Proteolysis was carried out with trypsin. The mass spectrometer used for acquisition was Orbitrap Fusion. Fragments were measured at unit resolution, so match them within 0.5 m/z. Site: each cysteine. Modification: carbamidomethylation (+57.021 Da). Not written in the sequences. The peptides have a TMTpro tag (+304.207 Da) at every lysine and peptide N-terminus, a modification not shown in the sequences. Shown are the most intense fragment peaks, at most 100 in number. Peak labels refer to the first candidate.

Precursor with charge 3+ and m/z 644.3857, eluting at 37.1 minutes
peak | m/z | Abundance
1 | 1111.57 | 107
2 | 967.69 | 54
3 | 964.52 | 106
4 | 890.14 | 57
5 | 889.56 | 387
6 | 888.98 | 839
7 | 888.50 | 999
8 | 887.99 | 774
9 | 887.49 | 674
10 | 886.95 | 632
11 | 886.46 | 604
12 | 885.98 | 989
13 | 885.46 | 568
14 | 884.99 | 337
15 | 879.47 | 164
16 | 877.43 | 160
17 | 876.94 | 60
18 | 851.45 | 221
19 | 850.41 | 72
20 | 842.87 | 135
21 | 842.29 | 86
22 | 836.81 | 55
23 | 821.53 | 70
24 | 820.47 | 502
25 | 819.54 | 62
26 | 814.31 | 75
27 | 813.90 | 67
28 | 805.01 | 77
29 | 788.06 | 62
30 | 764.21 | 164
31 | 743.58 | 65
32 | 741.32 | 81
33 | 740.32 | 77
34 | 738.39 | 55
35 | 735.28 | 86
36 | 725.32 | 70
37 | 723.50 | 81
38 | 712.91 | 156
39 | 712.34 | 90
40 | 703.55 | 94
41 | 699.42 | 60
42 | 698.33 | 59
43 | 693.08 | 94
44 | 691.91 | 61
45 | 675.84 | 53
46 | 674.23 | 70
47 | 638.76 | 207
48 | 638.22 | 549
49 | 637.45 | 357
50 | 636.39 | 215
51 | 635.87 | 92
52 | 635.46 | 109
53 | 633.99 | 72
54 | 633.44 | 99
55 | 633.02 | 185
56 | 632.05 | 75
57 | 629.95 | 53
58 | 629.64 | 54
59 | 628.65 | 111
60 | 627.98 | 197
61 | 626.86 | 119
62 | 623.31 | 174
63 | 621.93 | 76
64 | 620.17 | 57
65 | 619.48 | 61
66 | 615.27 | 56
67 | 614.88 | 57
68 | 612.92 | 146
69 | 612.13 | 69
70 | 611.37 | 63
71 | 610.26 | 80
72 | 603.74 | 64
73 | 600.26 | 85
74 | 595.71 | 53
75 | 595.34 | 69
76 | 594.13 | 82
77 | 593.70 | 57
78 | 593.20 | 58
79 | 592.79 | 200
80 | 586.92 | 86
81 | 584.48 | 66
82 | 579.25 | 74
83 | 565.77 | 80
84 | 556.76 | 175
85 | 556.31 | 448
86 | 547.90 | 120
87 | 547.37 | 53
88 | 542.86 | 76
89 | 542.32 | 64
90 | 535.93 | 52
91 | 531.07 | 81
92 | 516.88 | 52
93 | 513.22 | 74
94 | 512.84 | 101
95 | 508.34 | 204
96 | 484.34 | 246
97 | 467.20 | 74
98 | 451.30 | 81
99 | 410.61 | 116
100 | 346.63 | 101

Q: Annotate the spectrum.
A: 451.30 [y1], 508.34 [y2], 636.39 [y3], 723.50 [y4], 820.47 [y5], 964.52 [y7], 967.69 [b3], 484.34 [b3(2+)], 512.84 [b4(2+)], 1111.57 [b5], 556.31 [b5(2+)], 712.34 [b8(2+)], 741.32 [b9(2+)], 703.55 [b8-H2O(2+)]

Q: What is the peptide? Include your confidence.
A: KTEGSPSQGK, 99%

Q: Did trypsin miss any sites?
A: 1; cleavage was missed after K1.

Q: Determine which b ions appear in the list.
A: b3, b4, b5, b8 and b9.

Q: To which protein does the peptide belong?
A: Ribosome-binding protein 1 (RRBP1, F6TEB4), residues 599 to 608.